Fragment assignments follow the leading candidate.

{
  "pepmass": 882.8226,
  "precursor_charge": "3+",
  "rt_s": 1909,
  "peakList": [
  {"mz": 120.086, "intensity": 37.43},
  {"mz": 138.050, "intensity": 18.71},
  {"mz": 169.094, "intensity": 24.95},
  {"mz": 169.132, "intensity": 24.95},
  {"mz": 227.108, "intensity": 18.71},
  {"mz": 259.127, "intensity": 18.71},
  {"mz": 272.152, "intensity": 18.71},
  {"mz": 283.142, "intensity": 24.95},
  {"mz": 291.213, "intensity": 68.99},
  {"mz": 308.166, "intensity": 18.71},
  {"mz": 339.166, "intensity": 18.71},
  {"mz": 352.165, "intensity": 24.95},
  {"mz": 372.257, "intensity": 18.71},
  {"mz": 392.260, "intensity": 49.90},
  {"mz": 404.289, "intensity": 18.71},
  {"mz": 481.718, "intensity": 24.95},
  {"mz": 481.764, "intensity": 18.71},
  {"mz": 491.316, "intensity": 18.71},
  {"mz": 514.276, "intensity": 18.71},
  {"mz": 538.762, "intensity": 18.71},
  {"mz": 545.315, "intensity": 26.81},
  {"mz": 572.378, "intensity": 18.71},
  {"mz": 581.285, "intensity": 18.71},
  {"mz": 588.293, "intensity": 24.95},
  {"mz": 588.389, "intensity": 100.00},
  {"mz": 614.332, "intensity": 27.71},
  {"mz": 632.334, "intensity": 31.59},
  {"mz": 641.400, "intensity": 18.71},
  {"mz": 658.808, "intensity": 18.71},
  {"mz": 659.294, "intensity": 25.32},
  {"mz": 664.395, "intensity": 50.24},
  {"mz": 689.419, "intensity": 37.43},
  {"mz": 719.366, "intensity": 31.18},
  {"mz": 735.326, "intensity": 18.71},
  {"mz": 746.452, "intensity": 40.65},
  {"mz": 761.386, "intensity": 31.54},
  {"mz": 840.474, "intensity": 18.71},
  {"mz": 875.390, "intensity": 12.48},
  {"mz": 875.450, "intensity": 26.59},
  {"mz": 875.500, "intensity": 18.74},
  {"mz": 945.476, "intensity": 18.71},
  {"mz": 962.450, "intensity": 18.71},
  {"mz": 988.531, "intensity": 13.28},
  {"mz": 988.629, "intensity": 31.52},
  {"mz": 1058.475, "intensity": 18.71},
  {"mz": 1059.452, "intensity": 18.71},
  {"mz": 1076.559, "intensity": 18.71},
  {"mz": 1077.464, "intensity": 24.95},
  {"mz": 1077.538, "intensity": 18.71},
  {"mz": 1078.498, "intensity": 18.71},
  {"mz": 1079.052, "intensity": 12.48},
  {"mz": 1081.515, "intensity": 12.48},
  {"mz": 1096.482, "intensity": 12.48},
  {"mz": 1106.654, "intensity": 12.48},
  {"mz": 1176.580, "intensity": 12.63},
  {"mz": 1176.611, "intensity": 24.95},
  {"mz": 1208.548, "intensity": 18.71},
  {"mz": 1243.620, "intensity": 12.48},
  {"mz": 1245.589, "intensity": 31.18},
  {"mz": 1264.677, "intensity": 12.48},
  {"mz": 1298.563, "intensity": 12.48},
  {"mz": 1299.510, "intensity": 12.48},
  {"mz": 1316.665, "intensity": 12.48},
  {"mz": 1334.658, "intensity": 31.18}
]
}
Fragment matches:
291.213,y1
392.260,y2
491.316,y3
588.389,y4
689.419,y5
746.452,y6
875.500,y7
545.315,b4
632.334,b5
761.386,b6
875.450,b7
962.450,b8
614.332,b5-H2O
1058.475,b9-H2O
1059.452,b9-NH3
1245.589,b11-NH3
Peptide: (itraq4)-ATVESENSNVSAIVLLEGTPVTK(itraq4) 0.99
PTMs: an iTRAQ 4-plex tag on the N-terminus and an iTRAQ 4-plex tag on K23
Formula: C109[13C]6H196N28[15N]2O40
Precursor mass error: +3.5 ppm
Explained intensity: 37%
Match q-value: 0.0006
Protein: Proteinase inhibitor I13, potato inhibitor I (COLO4_05579, A0A1R3KQH1)
Residues: 123-145
Measured neutral mass: 2645.446 Da
Order not shown by the fragments: A1-E4, N9-L16

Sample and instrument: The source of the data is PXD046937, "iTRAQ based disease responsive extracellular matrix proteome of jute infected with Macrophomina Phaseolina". Species sampled: Corchorus olitorius. The study asks how the extracellular matrix (cell wall) proteome of jute seedlings changes over time after infection with the stem rot fungus Macrophomina phaseolina. An uninfected control and samples taken at 24, 48 and 96 hours post infection were labelled with iTRAQ 4-plex, pooled, split by SCX into eight fractions and analysed by LC-MS/MS, with four biological replicates described. Sample conditions: run type: fraction series; material: seedling extracellular matrix; extract: CaCl2-extracted cell wall proteins; itraq mix: uninfected control (114), Macrophomina phaseolina infected 24 h (115), 48 h (116), 96 h (117); fraction: SCX fraction 5. The enzyme used for digestion was trypsin. Measured on TripleTOF 6600.